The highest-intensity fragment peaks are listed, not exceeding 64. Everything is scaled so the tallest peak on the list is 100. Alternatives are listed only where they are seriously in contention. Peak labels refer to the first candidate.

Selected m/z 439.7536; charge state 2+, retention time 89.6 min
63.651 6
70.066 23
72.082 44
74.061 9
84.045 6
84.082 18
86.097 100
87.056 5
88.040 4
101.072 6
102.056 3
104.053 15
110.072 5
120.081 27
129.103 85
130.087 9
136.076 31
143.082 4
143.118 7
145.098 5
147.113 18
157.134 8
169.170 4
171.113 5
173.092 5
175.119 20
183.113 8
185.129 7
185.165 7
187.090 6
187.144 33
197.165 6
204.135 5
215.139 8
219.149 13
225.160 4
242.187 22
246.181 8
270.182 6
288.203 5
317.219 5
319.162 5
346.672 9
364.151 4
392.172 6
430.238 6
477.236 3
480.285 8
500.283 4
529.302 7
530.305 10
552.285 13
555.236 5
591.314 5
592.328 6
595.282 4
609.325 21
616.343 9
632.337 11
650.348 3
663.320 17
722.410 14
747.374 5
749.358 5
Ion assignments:
y1	147.113
y2	246.181
y3	317.219
y4	480.285
y5	609.325
y6	722.410
b2	270.182
y1-NH3	130.087
y5-H2O	591.314
a1	129.103
a2	242.187
AV-CO internal	143.118
AV internal	171.113
EYA internal	364.151
LEYA internal	477.236
imm(V)	72.082
imm(E-H2O)	84.045
imm(K-NH3)	84.082
imm(L/I)	86.097
imm(E)	102.056
imm(Y)	136.076
Likeliest peptide: [Carbamidomethyl]-VLEYAVK
Certainty: likely
Observed mass: 877.493 Da

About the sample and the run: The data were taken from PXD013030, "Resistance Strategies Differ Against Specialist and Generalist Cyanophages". Recorded for this sample: organism: Synechococcus; treatment: cyanophage infection. Digestion protease: trypsin. Fragmentation by HCD; spectra measured on Q Exactive.